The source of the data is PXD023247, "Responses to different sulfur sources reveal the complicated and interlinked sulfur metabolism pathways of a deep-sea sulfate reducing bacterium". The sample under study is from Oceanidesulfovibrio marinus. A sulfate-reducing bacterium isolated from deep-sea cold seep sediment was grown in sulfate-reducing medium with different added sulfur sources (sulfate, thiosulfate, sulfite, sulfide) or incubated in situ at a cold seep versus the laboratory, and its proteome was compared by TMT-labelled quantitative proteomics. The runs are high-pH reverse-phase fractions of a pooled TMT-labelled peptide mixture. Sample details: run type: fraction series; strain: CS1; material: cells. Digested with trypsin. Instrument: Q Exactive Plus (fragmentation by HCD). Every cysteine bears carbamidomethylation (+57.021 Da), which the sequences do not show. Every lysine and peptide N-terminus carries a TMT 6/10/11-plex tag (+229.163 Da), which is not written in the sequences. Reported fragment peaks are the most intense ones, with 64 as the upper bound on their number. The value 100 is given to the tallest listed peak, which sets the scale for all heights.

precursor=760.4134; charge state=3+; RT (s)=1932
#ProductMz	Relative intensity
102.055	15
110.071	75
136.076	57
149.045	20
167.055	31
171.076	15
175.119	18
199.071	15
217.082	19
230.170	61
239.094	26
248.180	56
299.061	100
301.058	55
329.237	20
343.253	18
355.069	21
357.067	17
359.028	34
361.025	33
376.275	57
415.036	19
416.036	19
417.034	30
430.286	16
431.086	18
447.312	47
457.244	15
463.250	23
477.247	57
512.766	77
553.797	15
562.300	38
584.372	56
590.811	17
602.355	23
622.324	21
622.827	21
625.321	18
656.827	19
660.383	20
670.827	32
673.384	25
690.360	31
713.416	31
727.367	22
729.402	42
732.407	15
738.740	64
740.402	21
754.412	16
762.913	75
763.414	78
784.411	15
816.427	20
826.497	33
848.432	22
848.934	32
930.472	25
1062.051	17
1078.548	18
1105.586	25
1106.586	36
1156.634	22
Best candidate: VTPSDSHAVGCILEHAK
Estimated confidence: high
Next best: none
Calculated mass: 2278.2145 Da; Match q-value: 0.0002; Measured neutral mass: 2278.218 Da
Peak annotations:
376.275	y(1)
447.312	y(2)
584.372	y(3)
713.416	y(4)
826.497	y(5)
1156.634	y(8)
732.407	y(11)^2
329.237	b(1)
430.286	b(2)
729.402	b(5)
816.427	b(6)
477.247	b(7)^2
512.766	b(8)^2
562.300	b(9)^2
590.811	b(10)^2
670.827	b(11)^2
727.367	b(12)^2
848.432	b(14)^2
1105.586	b(9)-H2O
754.412	p-H2O^3
102.055	Imm-E
110.071	Imm-H
230.170	intact tag
848.934	b(14)^2 M+1